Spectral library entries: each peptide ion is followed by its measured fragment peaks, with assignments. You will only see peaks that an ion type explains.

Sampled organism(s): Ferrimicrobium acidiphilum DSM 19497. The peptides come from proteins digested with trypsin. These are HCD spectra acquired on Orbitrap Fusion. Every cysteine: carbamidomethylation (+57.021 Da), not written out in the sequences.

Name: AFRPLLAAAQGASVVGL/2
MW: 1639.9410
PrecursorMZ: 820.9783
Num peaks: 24
157.098 7 int VG
189.124 11 y2
219.112 10 b2
288.193 21 y3
375.215 12 b3
420.763 24 b8²⁺
456.278 41 b9²⁺
520.308 33 b10²⁺
548.820 100 b11²⁺
584.336 36 b12²⁺
618.848 85 b13-H2O²⁺
627.854 25 b13²⁺
668.381 30 b14-H2O²⁺
698.439 24 b6
769.473 30 b7
840.511 51 b8
911.549 70 b9
1039.609 44 b10
1096.627 12 b11
1167.670 33 b12
1236.690 54 b13-H2O
1254.699 34 b13
1325.774 40 a14
1353.767 77 b14
Match confidence: 0.99